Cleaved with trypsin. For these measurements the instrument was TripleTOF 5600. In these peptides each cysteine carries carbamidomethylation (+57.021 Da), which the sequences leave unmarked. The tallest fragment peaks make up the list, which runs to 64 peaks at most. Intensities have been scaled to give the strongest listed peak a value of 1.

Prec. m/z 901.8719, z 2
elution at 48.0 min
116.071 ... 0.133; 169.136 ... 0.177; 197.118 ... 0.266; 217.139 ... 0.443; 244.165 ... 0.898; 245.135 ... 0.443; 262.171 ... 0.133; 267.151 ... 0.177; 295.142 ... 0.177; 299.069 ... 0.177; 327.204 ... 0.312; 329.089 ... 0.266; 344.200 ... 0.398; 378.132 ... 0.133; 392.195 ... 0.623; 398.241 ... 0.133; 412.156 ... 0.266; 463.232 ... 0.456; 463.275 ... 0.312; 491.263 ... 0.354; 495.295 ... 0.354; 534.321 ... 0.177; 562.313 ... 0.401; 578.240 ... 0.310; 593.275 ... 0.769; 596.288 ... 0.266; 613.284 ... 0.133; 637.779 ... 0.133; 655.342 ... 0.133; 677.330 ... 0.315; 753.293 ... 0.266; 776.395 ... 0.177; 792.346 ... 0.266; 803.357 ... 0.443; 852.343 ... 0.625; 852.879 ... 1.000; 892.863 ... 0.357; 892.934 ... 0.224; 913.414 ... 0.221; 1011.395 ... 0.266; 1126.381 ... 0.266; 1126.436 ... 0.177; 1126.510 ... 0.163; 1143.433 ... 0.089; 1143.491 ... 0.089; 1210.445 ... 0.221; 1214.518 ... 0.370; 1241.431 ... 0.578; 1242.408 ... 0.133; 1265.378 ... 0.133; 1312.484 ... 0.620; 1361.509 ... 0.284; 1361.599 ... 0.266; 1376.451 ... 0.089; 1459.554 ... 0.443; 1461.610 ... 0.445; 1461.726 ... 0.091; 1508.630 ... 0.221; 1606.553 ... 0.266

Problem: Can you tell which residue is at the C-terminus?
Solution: Lysine (K).

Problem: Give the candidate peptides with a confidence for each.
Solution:
1. VPFFADDEECPAT(ph)PK (prob. 99%)

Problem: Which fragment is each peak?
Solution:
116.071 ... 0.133 unassigned; 169.136 ... 0.177 a2+; 197.118 ... 0.266 unassigned; 217.139 ... 0.443 unassigned; 244.165 ... 0.898 y2+; 245.135 ... 0.443 unassigned; 262.171 ... 0.133 unassigned; 267.151 ... 0.177 unassigned; 295.142 ... 0.177 unassigned; 299.069 ... 0.177 unassigned; 327.204 ... 0.312 y3-H3PO4+; 329.089 ... 0.266 unassigned; 344.200 ... 0.398 b3+; 378.132 ... 0.133 unassigned; 392.195 ... 0.623 unassigned; 398.241 ... 0.133 y4-H3PO4+; 412.156 ... 0.266 unassigned; 463.232 ... 0.456 unassigned; 463.275 ... 0.312 a4+; 491.263 ... 0.354 b4+; 495.295 ... 0.354 y5-H3PO4+; 534.321 ... 0.177 unassigned; 562.313 ... 0.401 b5+; 578.240 ... 0.310 unassigned; 593.275 ... 0.769 y5+; 596.288 ... 0.266 unassigned; 613.284 ... 0.133 unassigned; 637.779 ... 0.133 unassigned; 655.342 ... 0.133 unassigned; 677.330 ... 0.315 b6+; 753.293 ... 0.266 y6+; 776.395 ... 0.177 unassigned; 792.346 ... 0.266 b7+; 803.357 ... 0.443 y14-H3PO4++; 852.343 ... 0.625 y14++; 852.879 ... 1.000 p-H3PO4++; 892.863 ... 0.357 p-H2O++; 892.934 ... 0.224 unassigned; 913.414 ... 0.221 y8-H3PO4+; 1011.395 ... 0.266 y8+; 1126.381 ... 0.266 unassigned; 1126.436 ... 0.177 y9+; 1126.510 ... 0.163 unassigned; 1143.433 ... 0.089 unassigned; 1143.491 ... 0.089 y10-H3PO4+; 1210.445 ... 0.221 unassigned; 1214.518 ... 0.370 y11-H3PO4+; 1241.431 ... 0.578 y10+; 1242.408 ... 0.133 unassigned; 1265.378 ... 0.133 unassigned; 1312.484 ... 0.620 y11+; 1361.509 ... 0.284 unassigned; 1361.599 ... 0.266 y12-H3PO4+; 1376.451 ... 0.089 unassigned; 1459.554 ... 0.443 y12+; 1461.610 ... 0.445 b13-H3PO4+; 1461.726 ... 0.091 unassigned; 1508.630 ... 0.221 y13-H3PO4+; 1606.553 ... 0.266 unassigned

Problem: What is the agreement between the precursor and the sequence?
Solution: Referenced to the computed m/z of 901.8708, the error is +1.2 ppm.

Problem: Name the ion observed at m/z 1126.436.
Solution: The peak at m/z 1126.436 belongs to y9+, i.e. the last 9 residues (DEECPATPK), charge 1+.

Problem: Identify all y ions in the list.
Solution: y2, y5, y6, y8, y9, y10, y11, y12 and y14.

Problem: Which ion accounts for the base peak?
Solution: m/z 852.879 = p-H3PO4++; the whole peptide after loss of phosphoric acid.